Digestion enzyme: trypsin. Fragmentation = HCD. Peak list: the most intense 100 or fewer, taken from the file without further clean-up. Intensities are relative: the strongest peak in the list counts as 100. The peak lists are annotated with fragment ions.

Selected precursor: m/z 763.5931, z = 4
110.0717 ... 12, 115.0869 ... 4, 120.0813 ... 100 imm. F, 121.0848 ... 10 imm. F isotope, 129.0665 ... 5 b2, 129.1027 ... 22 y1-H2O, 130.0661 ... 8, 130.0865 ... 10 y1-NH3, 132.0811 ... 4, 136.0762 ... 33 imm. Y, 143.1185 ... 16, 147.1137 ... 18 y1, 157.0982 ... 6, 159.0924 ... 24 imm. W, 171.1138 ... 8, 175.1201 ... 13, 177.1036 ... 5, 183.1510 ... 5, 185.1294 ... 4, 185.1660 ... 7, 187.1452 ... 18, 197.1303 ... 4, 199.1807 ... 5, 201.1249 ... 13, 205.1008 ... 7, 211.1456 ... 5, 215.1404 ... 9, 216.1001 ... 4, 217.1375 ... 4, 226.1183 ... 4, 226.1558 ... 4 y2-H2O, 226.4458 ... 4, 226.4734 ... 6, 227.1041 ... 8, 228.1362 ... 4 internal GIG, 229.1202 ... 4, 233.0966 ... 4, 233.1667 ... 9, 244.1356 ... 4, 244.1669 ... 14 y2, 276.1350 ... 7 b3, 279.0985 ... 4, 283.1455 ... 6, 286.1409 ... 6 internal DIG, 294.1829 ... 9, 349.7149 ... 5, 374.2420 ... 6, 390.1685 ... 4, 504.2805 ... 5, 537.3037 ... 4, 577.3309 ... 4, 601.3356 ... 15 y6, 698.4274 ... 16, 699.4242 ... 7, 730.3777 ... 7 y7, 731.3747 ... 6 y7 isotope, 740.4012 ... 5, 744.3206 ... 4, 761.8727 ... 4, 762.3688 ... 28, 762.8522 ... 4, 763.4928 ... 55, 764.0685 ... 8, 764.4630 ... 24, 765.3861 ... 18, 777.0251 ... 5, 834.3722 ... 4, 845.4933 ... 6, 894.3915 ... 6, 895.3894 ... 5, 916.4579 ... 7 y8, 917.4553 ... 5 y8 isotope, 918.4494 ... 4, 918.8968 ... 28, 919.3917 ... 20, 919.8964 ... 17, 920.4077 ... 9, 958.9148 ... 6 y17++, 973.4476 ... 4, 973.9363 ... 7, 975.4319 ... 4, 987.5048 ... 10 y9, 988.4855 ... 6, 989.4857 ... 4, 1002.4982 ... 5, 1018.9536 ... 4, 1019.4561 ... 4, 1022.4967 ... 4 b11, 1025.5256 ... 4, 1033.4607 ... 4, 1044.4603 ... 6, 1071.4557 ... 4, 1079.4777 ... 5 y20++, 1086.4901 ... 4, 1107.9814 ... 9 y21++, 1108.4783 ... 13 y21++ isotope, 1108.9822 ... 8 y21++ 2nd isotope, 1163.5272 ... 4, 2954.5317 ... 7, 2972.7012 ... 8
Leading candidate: AGFYDIGIGAGLESMTTNPMAWEGSVNPK with a potassium ion in place of a proton (+37.956 Da); the site is not settled (0.40)
Observed mass: 3050.343 Da